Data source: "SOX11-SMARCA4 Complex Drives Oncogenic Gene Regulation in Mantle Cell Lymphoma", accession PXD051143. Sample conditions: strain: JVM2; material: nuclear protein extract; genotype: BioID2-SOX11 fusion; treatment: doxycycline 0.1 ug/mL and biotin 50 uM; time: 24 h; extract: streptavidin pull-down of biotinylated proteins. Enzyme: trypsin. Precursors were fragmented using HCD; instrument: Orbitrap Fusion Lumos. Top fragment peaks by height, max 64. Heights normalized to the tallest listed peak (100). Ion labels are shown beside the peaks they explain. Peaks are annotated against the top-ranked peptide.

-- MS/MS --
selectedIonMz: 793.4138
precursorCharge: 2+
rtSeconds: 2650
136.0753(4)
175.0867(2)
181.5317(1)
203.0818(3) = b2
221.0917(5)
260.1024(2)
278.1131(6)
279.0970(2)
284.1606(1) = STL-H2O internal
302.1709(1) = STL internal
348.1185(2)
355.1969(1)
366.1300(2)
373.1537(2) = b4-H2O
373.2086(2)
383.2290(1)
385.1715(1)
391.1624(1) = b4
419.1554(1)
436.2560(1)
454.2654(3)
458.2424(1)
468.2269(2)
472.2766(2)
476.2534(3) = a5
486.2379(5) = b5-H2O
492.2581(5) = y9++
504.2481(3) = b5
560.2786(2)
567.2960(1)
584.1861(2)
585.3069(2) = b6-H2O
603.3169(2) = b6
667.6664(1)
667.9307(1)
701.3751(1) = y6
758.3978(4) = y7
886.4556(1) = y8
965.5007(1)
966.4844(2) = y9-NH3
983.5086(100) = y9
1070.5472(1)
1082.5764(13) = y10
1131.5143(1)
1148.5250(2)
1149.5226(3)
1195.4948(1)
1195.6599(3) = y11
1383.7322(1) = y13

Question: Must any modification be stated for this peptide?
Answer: Yes, carbamidomethylation on C14.

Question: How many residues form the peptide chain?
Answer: Peptide length = 15 residues.

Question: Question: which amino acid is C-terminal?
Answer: Arginine [R].

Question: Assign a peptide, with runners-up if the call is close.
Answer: AMSTLVPQGGPVLC[Carbamidomethyl]R
Probability: 99%

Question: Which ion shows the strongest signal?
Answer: mz=983.5086; ion=y9; description=the last 9 residues (PQGGPVLCR), charge 1+

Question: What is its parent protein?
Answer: Metastasis-associated protein MTA2 (MTA2, O94776), residues 248 to 262.

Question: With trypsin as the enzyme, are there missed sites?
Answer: No missed cleavages.

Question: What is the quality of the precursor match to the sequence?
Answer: Theory gives m/z 793.4131; the error is then +0.9 ppm.